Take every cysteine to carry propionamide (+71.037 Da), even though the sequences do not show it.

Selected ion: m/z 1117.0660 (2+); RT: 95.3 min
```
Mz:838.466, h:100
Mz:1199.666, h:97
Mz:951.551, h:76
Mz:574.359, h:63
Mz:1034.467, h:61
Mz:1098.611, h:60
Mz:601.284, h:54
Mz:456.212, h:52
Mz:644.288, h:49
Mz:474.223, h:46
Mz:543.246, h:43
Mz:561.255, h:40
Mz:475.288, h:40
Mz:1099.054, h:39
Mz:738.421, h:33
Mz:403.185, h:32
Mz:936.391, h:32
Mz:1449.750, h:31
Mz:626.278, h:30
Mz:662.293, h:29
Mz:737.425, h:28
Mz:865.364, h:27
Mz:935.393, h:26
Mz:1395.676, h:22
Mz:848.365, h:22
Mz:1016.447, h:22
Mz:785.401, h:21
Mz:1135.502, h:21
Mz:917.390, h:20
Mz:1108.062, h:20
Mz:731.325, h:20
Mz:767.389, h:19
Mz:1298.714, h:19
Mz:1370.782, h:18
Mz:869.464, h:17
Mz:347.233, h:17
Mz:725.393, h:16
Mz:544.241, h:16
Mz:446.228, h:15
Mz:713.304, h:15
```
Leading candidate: SVDTASTSDAVTFITYVQSLK
Match confidence: 99%
PTMs: none | Elemental formula: C98H157N23O36 | Mass error: +0.6 ppm | Matched intensity: 72% | Bond coverage: 13 of 20 | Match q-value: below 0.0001 | Protein's organism: Homo sapiens | Precursor neutral mass: 2232.117 Da | Residues whose order the peaks leave open: S1-T4, S8-A10, S19-K21
Fragment annotation: 347.233: y(3), 475.288: y(4), 574.359: y(5), 737.425: y(6), 838.466: y(7), 951.551: y(8), 1098.611: y(9), 1199.666: y(10), 1298.714: y(11), 403.185: b(4), 474.223: b(5), 561.255: b(6), 662.293: b(7), 935.393: b(10), 1034.467: b(11), 1135.502: b(12), 1395.676: b(14), 456.212: b(5)-H2O, 543.246: b(6)-H2O, 644.288: b(7)-H2O, 731.325: b(8)-H2O, 917.390: b(10)-H2O, 1016.447: b(11)-H2O, 446.228: a(5), 1108.062: precursor-H2O²⁺

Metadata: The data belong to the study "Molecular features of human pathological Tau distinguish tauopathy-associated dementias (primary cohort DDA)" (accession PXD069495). The origin of the sample is Homo sapiens. The sample: material: cerebral cortex; clinical group: chronic traumatic encephalopathy; extract: sarkosyl-insoluble fraction. Protease: trypsin. The mass spectrometer was timsTOF Pro.